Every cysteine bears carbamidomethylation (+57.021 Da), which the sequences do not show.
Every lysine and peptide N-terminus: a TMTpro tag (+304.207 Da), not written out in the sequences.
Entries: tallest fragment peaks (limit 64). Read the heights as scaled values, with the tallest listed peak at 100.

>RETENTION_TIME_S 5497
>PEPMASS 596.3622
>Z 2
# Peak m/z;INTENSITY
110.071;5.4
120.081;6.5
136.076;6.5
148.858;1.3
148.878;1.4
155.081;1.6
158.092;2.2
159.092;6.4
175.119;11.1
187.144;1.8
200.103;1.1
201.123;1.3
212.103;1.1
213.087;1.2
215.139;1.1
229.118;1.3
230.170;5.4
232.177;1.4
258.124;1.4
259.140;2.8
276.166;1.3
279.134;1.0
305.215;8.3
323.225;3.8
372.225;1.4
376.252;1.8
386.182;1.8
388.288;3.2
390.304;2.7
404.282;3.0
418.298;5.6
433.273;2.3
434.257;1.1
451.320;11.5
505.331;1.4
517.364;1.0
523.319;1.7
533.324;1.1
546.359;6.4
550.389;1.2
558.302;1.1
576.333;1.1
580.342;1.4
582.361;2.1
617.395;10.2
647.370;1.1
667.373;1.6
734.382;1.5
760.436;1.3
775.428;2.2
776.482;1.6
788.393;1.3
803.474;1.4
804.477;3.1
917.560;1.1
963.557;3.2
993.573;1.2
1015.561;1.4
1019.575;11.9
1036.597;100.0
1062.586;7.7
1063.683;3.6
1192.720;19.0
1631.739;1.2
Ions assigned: 175.119 is y1, 276.166 is y2, 418.298 is b1, 546.359 is b2, 617.395 is b3, 803.474 is b4, 158.092 is y1-NH3, 259.140 is y2-NH3, 372.225 is y3-NH3, 558.302 is y4-NH3, 390.304 is a1, 159.092 is W immonium, 305.215 is intact tag
Ranking:
1. LQAWLTR | 99%
Elemental formula: C49[13C]7H91N13[15N]2O13; Calculated monoisotopic mass: 1190.7096 Da; Error: +0.2 ppm; Matched intensity: 20%; Backbone bonds with an ion: 6 of 6; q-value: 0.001; Source protein: E3 ubiquitin-protein ligase UBR4 (Ubr4, A2AN08); Location: 1463-1469; Protein's organism: Mus musculus; Observed mass: 1190.710 Da; Order taken from the database: none

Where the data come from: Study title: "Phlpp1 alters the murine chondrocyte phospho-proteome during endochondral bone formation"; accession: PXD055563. Species: Mus musculus. Cleavage enzyme: trypsin. Which instrument? Orbitrap Fusion Lumos.